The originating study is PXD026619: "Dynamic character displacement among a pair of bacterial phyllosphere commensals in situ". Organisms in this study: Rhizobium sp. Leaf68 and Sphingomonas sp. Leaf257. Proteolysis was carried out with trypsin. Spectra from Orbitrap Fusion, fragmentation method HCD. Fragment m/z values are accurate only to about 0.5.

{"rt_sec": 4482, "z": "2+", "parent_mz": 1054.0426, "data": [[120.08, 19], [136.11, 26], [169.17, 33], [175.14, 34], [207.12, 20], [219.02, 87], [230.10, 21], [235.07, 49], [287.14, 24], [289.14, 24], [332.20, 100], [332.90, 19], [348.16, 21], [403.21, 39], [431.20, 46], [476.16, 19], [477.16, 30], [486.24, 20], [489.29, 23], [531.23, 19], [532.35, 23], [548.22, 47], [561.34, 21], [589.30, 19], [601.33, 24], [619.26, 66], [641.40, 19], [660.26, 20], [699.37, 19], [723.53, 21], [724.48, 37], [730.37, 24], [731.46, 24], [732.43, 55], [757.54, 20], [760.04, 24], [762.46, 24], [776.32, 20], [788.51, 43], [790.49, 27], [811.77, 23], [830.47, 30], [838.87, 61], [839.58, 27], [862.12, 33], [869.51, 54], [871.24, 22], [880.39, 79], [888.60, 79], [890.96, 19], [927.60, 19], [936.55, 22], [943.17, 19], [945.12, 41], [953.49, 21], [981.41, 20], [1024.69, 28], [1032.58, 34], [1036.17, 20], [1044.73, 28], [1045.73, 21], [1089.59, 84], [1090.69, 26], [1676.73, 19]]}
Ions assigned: 332.20 = b3, 219.02 = b2, 1089.59 = y10, 888.60 = y18^2+, 619.26 = y6, 838.87 = y17^2+, 732.43 = y7, 869.51 = y8, 548.22 = y5, 431.20 = b4, 788.51 = y16^2+, 945.12 = y19^2+, 403.21 = a4, 724.48 = y14^2+, 1032.58 = y9, 175.14 = y1, 477.16 = y4, 830.47 = b9-H2O, 1090.69 = y10 isotope, 136.11 = imm(Y), 760.04 = y15^2+, 601.33 = y6-H2O, 532.35 = b5, 561.34 = a6, 660.26 = b7, 1676.73 = y17, 589.30 = b6, 531.23 = y5-NH3
Suggested sequence: FAIVTGASTGIGYHLAAC[Carbamidomethyl]AAR 0.99
PTMs: carbamidomethylation on C18 | Monoisotopic mass: 2106.0680 Da | Measured neutral mass: 2106.071 Da